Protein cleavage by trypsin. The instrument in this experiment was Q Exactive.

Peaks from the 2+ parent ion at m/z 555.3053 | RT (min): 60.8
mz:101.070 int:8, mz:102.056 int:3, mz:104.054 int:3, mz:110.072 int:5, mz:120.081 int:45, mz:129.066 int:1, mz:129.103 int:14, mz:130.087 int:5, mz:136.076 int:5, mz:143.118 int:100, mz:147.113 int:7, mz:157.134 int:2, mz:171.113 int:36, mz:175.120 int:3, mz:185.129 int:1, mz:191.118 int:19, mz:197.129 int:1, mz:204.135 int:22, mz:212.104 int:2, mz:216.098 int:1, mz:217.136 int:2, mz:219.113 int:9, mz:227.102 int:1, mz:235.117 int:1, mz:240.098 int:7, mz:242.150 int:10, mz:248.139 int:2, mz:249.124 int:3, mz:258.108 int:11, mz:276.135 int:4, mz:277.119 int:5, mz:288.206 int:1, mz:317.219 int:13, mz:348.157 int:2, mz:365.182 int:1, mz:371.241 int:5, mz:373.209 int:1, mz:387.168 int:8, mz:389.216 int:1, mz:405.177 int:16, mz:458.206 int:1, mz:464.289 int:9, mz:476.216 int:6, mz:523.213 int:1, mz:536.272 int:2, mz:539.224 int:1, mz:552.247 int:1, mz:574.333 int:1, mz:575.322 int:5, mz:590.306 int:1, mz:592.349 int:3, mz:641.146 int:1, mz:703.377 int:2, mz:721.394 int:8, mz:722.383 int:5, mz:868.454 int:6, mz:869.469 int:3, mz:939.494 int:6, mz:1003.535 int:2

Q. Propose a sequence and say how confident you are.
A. GIAFEQFLGK
Est. probability: 99%

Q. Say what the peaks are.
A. y1 147.113, y2 204.135, y3 317.219, y4 464.289, y5 592.349, y6 721.394, y7 868.454, y8 939.494, b2 171.113, b3 242.150, b4 389.216, y1-H2O 129.103, y1-NH3 130.087, y5-NH3 575.322, y6-H2O 703.377, a2 143.118, int IA-CO 157.134, int IA 185.129, int AF-CO 191.118, int AF 219.113, int EQ-H2O 240.098, int QF-CO 248.139, int FE-CO 249.124, int EQ 258.108, int QF 276.135, int FE 277.119, int AFE 348.157, int FEQ-H2O 387.168, int FEQ 405.177, int AFEQ 476.216, int FEQF 552.247, imm Q 101.070, imm E 102.056, imm F 120.081